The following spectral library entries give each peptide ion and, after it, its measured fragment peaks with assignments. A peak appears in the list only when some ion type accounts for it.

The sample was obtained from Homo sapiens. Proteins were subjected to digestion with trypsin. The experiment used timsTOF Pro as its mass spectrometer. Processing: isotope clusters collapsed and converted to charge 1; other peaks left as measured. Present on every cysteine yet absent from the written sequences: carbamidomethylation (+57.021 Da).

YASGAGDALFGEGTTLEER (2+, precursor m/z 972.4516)
301.116	11	internal GAGD
433.206	13	y3+
450.197	19	b5+
507.217	18	b6+
604.238	22	b7-H2O+
622.246	28	b7+
675.284	14	b8-H2O+
719.334	16	y13++
778.377	11	a9+
805.406	93	y7+
806.366	38	b9+
890.917	27	y18++
935.418	44	b10-H2O+
953.442	17	b10+
991.468	100	y9+
1138.540	34	y10+
1251.634	20	y11+
1709.811	55	y17+
Conf.: almost certain